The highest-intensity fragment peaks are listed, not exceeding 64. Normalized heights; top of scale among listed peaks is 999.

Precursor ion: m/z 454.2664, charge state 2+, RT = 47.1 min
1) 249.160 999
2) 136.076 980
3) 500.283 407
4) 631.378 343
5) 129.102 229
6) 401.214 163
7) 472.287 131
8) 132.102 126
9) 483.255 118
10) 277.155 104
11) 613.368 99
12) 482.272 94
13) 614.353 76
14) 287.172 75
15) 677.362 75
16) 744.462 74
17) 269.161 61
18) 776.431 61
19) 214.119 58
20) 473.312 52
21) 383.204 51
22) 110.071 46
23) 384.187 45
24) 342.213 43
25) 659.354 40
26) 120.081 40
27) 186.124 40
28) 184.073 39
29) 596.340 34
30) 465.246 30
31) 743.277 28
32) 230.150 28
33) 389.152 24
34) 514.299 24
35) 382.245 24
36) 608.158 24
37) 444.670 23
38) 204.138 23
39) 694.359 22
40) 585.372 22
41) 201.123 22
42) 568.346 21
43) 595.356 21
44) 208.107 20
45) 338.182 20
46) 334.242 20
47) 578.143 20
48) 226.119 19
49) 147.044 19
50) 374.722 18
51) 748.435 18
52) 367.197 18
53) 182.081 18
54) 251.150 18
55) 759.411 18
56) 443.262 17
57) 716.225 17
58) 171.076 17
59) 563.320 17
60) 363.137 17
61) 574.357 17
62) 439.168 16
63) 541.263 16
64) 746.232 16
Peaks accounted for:
* 249.160 = a2
* 136.076 = imm Y
* 631.378 = y6
* 401.214 = GTKN internal
* 132.102 = y1
* 277.155 = b2
* 613.368 = y6-H2O
* 614.353 = y6-NH3
* 287.172 = GTK internal
* 677.362 = b6
* 744.462 = y7
* 269.161 = GTK-H2O internal
* 776.431 = b7
* 214.119 = NV internal
* 473.312 = y4
* 342.213 = KNV internal
* 659.354 = b6-H2O
* 186.124 = NV-CO internal
* 230.150 = TK internal
* 748.435 = a7
* 759.411 = b7-NH3
* 443.262 = TKNV internal
* 563.320 = b5
* 574.357 = y5
Putative peptide: YIGTKNVI - 0.99
Modifications: none
Calculated mass: 906.5175 Da
Precursor error: +0.9 ppm
Explained intensity: 66%
Cleavages seen: 7 of 7
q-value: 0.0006
Protein: Sterol-4-alpha-carboxylate 3-dehydrogenase, decarboxylating (NSDHL, Q15738)
Protein positions: 122-129
Protein's organism: Homo sapiens
Residues whose order the peaks leave open: none

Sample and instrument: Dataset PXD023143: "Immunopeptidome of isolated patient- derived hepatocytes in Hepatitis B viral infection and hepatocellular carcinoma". Sample organism: Homo sapiens. Experimental condition: extract: HLA-I bound peptides (immunoprecipitation). Protease treatment was omitted before the peptides were measured. Note that the data were acquired on Orbitrap Fusion Lumos with HCD fragmentation.